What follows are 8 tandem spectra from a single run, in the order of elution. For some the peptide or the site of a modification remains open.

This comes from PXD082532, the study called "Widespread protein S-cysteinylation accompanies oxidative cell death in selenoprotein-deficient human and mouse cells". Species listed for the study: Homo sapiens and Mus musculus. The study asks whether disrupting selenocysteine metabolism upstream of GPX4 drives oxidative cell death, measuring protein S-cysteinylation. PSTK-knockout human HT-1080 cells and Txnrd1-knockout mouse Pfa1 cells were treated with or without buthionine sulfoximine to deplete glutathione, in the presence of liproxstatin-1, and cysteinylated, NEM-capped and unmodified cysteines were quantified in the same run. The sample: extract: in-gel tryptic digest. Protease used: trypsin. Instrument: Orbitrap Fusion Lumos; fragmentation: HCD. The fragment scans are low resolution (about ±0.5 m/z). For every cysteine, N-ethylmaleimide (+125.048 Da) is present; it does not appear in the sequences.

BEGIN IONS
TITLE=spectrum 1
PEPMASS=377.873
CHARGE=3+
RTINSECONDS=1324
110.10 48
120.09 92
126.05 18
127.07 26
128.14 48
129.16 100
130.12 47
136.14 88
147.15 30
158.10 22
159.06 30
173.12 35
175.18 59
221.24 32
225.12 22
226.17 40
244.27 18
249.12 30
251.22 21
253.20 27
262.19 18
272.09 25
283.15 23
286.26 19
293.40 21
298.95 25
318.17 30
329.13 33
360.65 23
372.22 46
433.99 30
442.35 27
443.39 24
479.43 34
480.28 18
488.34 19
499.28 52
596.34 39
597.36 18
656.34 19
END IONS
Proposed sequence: unidentified

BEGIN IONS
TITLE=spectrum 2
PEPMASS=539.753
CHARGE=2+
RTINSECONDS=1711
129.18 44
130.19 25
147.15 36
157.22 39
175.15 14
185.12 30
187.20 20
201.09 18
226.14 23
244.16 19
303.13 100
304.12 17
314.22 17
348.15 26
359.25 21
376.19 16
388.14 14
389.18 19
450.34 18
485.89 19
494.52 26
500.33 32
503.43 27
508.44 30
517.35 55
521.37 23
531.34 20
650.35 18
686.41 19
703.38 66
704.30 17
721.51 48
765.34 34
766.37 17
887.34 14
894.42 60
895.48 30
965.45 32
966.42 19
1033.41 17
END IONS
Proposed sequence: no reliable match

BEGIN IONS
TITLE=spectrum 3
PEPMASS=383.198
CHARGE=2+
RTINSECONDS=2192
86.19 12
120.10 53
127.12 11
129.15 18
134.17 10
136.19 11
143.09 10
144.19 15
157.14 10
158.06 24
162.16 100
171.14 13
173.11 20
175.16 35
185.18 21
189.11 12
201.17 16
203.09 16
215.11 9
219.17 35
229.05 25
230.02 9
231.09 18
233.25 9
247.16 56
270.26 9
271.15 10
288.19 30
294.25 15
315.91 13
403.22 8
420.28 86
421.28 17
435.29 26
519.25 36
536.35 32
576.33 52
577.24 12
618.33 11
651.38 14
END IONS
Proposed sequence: no confident match

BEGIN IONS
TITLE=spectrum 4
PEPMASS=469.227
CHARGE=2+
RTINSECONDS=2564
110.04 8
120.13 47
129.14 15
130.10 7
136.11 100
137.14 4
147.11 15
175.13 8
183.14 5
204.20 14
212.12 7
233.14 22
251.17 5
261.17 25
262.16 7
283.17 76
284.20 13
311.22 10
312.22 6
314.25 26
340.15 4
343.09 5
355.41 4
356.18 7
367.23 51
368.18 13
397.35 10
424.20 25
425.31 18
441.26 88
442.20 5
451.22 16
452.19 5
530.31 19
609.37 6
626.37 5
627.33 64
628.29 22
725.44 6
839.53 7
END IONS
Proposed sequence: YFPYYGK - fairly high, 90%
Formula: C49H60N8O11
Monoisotopic mass: 936.4382 Da
Fragment matches: 120.13 immonium F | 129.14 y1-H2O+ | 147.11 y1+ | 204.20 y2+ | 283.17 a2+ | 311.22 b2+ | 314.25 y5++ | 367.23 y3+ | 368.18 y3+ isotope | 530.31 y4+ | 609.37 y5-H2O+ | 627.33 y5+ | 628.29 y5+ isotope

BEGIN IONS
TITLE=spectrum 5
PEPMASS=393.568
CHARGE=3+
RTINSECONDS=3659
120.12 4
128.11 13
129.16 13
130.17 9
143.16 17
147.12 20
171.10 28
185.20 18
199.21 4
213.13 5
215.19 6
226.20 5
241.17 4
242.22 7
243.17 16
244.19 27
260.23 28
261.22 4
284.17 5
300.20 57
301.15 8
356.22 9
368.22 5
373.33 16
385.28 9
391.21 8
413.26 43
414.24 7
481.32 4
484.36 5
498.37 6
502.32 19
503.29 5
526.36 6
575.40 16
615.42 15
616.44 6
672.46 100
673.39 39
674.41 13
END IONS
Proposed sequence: GLLGGAPAGAPGIK - medium, 65%; alternatively something unlisted - very low, 35%
Fragment matches: 129.16 y1-H2O+ | 143.16 a2+ | 147.12 y1+ | 171.10 b2+ | 242.22 y2-H2O+ | 243.17 y2-NH3+ or y5++ | 260.23 y2+ | 284.17 b3+ | 300.20 y3-NH3+ | 391.21 y9++

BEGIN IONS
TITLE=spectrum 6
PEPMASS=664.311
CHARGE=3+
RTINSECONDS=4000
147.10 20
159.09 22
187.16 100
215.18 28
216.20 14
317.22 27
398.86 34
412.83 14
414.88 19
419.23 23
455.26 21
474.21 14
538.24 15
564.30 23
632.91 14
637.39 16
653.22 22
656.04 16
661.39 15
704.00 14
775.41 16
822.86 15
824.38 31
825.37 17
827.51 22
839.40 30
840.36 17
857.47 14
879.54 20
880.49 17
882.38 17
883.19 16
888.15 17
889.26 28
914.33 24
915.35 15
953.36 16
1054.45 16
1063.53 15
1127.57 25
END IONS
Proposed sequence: none found

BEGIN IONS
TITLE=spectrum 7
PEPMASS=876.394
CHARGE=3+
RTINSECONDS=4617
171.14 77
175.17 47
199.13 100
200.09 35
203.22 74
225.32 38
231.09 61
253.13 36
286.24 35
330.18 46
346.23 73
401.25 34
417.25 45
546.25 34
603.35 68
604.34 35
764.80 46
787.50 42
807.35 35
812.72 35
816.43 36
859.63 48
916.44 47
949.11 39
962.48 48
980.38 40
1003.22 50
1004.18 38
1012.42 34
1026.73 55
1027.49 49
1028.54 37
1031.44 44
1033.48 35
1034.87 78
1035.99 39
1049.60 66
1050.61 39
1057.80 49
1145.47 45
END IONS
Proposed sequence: no confident match

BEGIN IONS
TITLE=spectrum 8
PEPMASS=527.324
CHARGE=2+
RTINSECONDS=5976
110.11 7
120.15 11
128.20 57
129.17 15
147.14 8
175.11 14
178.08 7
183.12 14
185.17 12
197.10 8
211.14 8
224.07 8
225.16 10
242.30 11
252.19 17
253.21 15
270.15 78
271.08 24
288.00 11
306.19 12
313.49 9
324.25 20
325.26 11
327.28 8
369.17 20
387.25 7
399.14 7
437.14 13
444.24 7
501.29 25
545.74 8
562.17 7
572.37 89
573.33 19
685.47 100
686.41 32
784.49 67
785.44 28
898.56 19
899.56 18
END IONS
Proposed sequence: unknown